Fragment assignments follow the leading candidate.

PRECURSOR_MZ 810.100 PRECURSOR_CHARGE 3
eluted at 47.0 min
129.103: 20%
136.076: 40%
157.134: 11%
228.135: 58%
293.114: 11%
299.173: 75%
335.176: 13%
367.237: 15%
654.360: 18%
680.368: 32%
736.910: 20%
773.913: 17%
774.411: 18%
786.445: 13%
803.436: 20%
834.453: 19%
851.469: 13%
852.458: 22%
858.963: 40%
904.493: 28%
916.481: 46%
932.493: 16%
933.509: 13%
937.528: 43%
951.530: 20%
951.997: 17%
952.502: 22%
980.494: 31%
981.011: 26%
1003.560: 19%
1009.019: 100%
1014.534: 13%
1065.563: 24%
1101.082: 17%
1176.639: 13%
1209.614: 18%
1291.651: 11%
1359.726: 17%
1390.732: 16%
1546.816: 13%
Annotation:
- 335.18: y3
- 1176.64: y10
- 1291.65: y11
- 1390.73: y12
- 1546.82: y14
- 773.91: y14^2
- 858.96: y16^2
- 916.48: y17^2
- 952.00: y18^2
- 1009.02: y20^2
- 1065.56: y21^2
- 1101.08: y22^2
- 228.14: b2
- 299.17: b3
- 129.10: y1-H2O
- 774.41: y14^2 isotope
- 952.50: y18^2 isotope
Likeliest peptide: LNALGGAN(+0.98)GIGVVDMVENRLVGMK
Match probability: 0.99
Runners-up: none close
Elemental formula: C103H178N30O33S2
Monoisotopic mass: 2427.2614 Da
Matched intensity: 52%
Backbone bonds with an ion: 11 of 23
Protein match: Argininosuccinate synthase (argG, A0A1M6J1U4)
Position in protein: 243-266
Neutral mass: 2427.278 Da
Order not fixed by the main ion series: L1-N2, G9-I10, G11-V12, M15-V21, G22-K24

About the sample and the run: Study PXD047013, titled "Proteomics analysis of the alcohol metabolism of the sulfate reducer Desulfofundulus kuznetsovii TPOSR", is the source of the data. The sample is from Desulfofundulus sp. TPOSR. The sample: strain: TPOSR (DSM 110707); genome: GCF_011393055.1; material: cells; treatment: lactate (20 mM) as electron donor; time: mid-exponential phase. Peptides were generated by digestion with trypsin. Instrument: Orbitrap Exploris 480, HCD.